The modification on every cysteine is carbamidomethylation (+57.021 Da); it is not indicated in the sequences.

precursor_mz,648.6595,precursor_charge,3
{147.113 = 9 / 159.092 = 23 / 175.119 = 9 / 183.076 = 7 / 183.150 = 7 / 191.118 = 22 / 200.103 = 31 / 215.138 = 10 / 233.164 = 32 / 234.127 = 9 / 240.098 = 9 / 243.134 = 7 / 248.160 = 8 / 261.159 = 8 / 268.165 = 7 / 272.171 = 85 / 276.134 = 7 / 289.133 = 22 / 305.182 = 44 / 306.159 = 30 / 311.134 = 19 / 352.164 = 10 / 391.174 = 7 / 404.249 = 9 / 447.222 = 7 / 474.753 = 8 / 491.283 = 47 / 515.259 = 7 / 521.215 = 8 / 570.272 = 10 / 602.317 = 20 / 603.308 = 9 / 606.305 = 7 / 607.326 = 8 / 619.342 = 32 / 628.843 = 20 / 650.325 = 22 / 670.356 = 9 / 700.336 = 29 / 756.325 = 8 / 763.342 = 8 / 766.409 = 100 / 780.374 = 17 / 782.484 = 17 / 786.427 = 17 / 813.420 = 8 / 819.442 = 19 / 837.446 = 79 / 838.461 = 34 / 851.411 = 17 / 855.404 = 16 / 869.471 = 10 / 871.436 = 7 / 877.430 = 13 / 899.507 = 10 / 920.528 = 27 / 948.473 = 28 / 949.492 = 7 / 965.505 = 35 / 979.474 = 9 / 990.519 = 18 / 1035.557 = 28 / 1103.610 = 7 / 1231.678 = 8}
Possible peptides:
#1 WFGFLEAQQAFQSVGTK (99%)
Formula: C92H130N22O25; Calculated mass: 1942.9577 Da; Mass error: -0.6 ppm; Share of listed intensity explained: 53%; Backbone bonds with an ion: 12 of 16; Protein: Bifunctional glutamate/proline--tRNA ligase (EPRS1, P07814); Position in protein: 150-166; Organism: Homo sapiens; Residues the ladder does not order: W1-G3, F4-E6
Peak annotations: y1 = 147.113, y2 = 248.160, y3 = 305.182, y4 = 404.249, y5 = 491.283, y6 = 619.342, y7 = 766.409, y8 = 837.446, y9 = 965.505, b3 = 391.174, b6 = 780.374, b7 = 851.411, b8 = 979.474, y6-NH3 = 602.317, y8-H2O = 819.442, y9-NH3 = 948.473, a2 = 306.159, internal AQ = 200.103, internal LE-CO = 215.138, internal FL-CO = 233.164, internal LE = 243.134, internal FL = 261.159, internal FQ = 276.134, internal FGF = 352.164, internal GFLE = 447.222, imm. W = 159.092

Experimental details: The material is from Homo sapiens. Experimental condition: run type: fraction series; strain: Hep3B; material: cells; health: hepatocellular carcinoma; method: Q Exactive, data-dependent LC-MS/MS; fraction: fraction 20. The data were collected using HCD fragmentation.